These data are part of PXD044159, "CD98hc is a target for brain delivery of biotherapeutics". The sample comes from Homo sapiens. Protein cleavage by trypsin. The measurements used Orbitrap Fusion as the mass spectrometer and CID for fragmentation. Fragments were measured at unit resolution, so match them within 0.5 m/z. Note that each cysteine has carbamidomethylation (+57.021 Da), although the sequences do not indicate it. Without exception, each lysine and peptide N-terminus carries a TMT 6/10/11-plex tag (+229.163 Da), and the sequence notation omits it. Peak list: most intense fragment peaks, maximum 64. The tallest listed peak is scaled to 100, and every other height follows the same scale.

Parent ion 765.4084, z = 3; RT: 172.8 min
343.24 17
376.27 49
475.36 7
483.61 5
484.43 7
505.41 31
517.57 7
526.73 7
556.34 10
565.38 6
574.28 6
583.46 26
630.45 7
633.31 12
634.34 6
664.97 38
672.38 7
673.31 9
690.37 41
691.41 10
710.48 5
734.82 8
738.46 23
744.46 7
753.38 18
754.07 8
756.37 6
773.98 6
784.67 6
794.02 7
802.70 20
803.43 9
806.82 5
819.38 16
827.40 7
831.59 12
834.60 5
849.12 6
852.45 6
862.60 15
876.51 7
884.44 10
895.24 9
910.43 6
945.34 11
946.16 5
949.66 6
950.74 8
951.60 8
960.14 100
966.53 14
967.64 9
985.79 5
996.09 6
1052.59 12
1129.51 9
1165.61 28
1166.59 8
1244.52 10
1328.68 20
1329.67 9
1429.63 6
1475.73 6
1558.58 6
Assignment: LW(ox)SGYSLLYFEGQEK (65%)
Observed mass: 2293.203 Da
Annotation: 343.24 [b1], 376.27 [y1], 505.41 [y2], 526.73 [b7^2], 556.34 [y7-H2O^2], 565.38 [y7^2], 574.28 [b8-H2O^2], 583.46 [b8^2], 633.31 [y3], 634.34 [y3 M+1], 664.97 [b9^2], 673.31 [y4-NH3], 690.37 [y4], 691.41 [y4 M+1], 738.46 [b10^2], 794.02 [b11-H2O^2], 819.38 [y5], 831.59 [b12^2], 852.45 [b5], 895.24 [b13^2], 960.14 [b14^2], 966.53 [y6], 967.64 [y6 M+1], 1052.59 [b7], 1129.51 [y7], 1165.61 [b8], 1166.59 [b8 M+1], 1328.68 [b9], 1329.67 [b9 M+1], 1475.73 [b10]